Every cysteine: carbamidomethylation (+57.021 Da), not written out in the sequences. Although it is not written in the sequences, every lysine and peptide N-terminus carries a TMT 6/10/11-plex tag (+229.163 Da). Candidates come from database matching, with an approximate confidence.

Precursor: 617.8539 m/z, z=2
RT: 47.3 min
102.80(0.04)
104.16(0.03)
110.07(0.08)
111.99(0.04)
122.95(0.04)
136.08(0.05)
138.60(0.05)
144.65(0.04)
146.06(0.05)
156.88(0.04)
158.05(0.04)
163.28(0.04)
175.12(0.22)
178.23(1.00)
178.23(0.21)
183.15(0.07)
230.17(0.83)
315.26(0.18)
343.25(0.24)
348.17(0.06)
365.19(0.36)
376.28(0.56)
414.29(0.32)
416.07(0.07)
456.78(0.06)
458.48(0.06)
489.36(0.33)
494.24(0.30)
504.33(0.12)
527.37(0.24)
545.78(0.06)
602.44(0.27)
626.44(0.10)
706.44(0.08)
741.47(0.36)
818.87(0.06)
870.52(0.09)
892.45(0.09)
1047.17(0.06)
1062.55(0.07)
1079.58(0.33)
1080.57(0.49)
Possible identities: {"LAIVDEW(kyn)R": "90%"}
Mods: oxidation to kynurenine on W7; Chemical formula: C53[13C]4H92N13[15N]O16; Mass error: +1.0 ppm; Bond coverage: 7 of 7; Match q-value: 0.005; From protein: N-acylneuraminate cytidylyltransferase (Cmas, F7F0E0); Location: 349-356
Peak labels:
  175.12 y1 +R
  365.19 y2 +W(kyn)
  494.24 y3 +E
  892.45 y7
  343.25 b1 +L
  414.29 b2 +A
  527.37 b3 +I
  626.44 b4 +V
  741.47 b5 +D
  870.52 b6 +E
  348.17 y2-NH3
  315.26 a1
  230.17 cleaved tag

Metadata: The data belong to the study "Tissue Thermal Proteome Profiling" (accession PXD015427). Sample organism: Rattus norvegicus. Protease: trypsin. Precursors were fragmented using HCD; instrument: Q Exactive.